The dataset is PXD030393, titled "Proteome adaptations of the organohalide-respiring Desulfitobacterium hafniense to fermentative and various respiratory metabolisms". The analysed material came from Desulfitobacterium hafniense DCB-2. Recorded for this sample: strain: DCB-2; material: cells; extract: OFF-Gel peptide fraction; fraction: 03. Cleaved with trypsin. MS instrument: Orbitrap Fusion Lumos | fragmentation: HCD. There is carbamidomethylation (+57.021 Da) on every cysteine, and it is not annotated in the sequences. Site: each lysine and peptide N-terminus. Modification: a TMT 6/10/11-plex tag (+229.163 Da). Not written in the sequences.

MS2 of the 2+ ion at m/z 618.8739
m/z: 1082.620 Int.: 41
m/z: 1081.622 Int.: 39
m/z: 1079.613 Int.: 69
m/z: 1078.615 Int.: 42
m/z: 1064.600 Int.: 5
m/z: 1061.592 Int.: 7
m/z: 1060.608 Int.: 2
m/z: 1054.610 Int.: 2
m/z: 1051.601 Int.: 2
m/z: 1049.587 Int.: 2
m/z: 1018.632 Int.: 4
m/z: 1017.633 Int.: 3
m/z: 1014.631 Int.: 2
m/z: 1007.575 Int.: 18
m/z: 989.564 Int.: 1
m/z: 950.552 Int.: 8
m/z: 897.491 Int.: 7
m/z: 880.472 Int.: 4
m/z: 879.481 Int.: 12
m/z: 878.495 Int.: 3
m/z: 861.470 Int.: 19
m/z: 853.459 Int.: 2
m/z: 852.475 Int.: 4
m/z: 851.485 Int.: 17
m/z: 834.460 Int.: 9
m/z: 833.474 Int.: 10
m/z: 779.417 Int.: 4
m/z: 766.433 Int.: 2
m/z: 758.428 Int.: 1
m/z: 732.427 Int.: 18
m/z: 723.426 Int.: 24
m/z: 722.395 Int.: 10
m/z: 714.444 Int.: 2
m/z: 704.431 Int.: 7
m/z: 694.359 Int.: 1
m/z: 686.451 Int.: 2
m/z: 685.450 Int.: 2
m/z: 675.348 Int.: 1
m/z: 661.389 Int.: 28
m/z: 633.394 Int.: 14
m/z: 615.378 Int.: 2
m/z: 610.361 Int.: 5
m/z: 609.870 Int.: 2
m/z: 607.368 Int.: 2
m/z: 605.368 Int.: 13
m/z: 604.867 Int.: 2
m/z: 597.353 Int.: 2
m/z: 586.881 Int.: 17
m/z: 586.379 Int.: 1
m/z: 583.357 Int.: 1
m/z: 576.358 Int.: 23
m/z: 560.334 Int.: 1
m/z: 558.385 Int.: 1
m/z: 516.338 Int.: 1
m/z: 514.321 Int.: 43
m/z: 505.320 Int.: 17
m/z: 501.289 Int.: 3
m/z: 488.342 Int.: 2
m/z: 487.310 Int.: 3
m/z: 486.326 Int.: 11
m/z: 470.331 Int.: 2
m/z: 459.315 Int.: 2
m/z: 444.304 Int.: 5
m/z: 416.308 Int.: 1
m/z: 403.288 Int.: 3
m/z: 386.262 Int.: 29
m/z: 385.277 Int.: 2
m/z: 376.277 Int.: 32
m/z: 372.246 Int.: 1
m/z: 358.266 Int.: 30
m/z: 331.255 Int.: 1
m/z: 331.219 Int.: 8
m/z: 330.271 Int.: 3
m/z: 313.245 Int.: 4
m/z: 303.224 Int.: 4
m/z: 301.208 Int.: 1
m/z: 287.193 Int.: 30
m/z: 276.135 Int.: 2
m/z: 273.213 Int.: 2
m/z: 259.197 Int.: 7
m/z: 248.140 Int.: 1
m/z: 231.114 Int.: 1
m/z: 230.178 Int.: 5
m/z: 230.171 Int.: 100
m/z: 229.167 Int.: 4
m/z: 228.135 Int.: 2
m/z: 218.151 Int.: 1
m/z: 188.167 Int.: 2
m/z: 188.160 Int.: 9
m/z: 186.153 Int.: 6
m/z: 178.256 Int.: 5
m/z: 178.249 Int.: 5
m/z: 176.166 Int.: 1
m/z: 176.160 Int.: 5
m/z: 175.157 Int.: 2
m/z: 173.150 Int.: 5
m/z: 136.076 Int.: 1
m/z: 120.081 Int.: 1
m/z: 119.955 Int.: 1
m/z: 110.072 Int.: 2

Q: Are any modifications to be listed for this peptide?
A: Negative.

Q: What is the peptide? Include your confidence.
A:
- GVQFAEK (firm, 99%)

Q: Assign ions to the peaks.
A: 376.277 = y1, 505.320 = y2, 576.358 = y3, 723.426 = y4, 851.485 = y5, 950.552 = y6, 287.193 = b1, 386.262 = b2, 514.321 = b3, 661.389 = b4, 732.427 = b5, 861.470 = b6, 487.310 = y2-H2O, 833.474 = y5-H2O, 834.460 = y5-NH3, 259.197 = a1, 358.266 = a2, 486.326 = a3, 633.394 = a4, 704.431 = a5, 609.870 = p-H2O²⁺, 610.361 = p-NH3²⁺, 120.081 = imm. F, 230.171 = whole tag